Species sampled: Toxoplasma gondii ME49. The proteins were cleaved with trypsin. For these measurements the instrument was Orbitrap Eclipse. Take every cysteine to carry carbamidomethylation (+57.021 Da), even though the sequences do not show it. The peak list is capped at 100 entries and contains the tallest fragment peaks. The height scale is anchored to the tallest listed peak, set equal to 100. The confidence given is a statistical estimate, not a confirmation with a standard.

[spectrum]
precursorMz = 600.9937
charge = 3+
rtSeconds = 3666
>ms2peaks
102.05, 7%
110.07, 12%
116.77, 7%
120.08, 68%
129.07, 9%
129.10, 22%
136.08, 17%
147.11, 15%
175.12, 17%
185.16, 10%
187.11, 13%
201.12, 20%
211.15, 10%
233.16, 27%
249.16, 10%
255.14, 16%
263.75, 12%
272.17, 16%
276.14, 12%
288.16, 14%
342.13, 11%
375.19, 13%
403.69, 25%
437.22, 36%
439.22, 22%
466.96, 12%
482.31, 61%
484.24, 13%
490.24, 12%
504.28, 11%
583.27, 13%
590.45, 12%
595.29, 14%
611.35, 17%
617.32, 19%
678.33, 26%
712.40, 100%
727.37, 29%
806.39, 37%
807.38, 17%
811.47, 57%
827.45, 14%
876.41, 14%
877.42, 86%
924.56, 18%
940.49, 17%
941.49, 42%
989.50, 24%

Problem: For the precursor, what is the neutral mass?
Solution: 1799.959 Da; that is (m/z − 1.00728) times 3.

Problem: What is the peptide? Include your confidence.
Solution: HAEVPSGAGALVTEPIPR
P(correct): 0.99

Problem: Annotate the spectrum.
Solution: 175.12 = y1, 272.17 = y2, 482.31 = y4, 611.35 = y5, 712.40 = y6, 811.47 = y7, 924.56 = y8, 437.22 = b4, 678.33 = b7, 375.19 = b8++, 806.39 = b9, 403.69 = b9++, 877.42 = b10, 439.22 = b10++, 255.14 = y2-NH3, 129.07 = int(GA), 201.12 = int(VT), 211.15 = int(PI), 102.05 = imm(E), 110.07 = imm(H)

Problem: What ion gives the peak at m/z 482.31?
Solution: m/z 482.31 is labelled y4, which refers to the last 4 residues (PIPR), charge 1+.

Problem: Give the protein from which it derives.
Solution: Uncharacterized protein (TGME49_250820, A0A125YIE5), residues 927 to 944.